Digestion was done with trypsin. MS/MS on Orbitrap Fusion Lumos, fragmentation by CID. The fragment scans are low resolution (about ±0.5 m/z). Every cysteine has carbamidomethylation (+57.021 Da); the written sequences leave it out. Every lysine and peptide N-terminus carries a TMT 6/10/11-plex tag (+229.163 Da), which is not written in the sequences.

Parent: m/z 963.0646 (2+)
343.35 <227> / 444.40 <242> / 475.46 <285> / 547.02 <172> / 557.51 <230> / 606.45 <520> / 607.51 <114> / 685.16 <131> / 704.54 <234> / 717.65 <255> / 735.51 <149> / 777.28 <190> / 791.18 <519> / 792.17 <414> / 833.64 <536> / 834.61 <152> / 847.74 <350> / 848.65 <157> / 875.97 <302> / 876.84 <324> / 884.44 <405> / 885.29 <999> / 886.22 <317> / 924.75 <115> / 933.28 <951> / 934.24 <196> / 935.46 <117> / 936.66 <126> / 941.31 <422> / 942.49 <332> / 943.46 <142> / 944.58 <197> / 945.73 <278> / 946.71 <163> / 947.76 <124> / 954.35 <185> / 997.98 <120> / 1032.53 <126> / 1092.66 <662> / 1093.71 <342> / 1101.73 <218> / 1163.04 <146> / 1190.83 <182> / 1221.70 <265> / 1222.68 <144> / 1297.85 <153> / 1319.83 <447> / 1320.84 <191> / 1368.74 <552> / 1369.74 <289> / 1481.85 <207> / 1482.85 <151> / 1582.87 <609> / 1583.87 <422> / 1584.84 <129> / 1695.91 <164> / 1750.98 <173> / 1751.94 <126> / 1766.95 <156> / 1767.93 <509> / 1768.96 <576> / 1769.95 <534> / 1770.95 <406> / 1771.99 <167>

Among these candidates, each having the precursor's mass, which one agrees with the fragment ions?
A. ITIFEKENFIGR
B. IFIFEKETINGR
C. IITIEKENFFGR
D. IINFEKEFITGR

ITIFEKENFIGR, listed as A.

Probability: 99%
Assignments: b1 = 343.35; b2 = 444.40; y7²⁺ = 547.02; b3 = 557.51; y5 = 606.45; y5 13C = 607.51; y9²⁺ = 685.16; b4 = 704.54; b8²⁺ = 717.65; y6 = 735.51; b9²⁺ = 791.18; b5 = 833.64; b5 13C = 834.61; b10²⁺ = 847.74; b11²⁺ = 875.97; precursor-H2O²⁺ = 954.35; y7 = 1092.66; y7 13C = 1093.71; b6 = 1190.83; y8 = 1221.70; y8 13C = 1222.68; b7 = 1319.83; b7 13C = 1320.84; y9 = 1368.74; y9 13C = 1369.74; y10 = 1481.85; y10 13C = 1482.85; y11 = 1582.87; y11 13C = 1583.87; b11 = 1750.98; b11 13C = 1751.94